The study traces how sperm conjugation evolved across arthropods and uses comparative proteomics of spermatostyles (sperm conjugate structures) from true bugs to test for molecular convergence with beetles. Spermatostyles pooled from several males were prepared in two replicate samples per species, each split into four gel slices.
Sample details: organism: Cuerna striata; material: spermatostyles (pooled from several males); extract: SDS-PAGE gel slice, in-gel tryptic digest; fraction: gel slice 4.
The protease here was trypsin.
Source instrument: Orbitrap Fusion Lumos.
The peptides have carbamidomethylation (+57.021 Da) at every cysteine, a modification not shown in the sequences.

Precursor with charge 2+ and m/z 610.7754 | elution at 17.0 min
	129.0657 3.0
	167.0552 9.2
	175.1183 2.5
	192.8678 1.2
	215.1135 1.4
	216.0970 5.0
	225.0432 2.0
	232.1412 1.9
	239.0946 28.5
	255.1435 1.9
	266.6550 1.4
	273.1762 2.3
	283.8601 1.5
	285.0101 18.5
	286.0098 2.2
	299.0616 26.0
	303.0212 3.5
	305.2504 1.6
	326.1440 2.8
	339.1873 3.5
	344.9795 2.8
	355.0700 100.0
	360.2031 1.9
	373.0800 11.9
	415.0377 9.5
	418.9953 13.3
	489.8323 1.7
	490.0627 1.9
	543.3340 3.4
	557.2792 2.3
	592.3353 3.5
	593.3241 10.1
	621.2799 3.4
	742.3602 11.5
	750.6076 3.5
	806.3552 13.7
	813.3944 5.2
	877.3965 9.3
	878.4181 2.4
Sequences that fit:
  GASQAGQNM[Oxidation]GAGR (90%)
Modifications: oxidation on M9 | Formula: C45H77N19O19S | Calculated mass: 1219.5364 Da | Cleavages seen: 8 of 12 | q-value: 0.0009 | Protein match: Calponin (g.21013, A0A1B6GRM7) | Position in protein: 164-176 | Order not fixed by the main ion series: G1-A2, G6-Q7, N8-M9, G10-A11
Fragment annotation: 129.0657 b2, 175.1183 y1, 215.1135 y2-NH3, 216.0970 b3, 232.1412 y2, 326.1440 b4-H2O, 360.2031 y4, 557.2792 y6-CH4SO, 621.2799 y6, 742.3602 y8-CH4SO, 806.3552 y8, 813.3944 y9-CH4SO, 877.3965 y9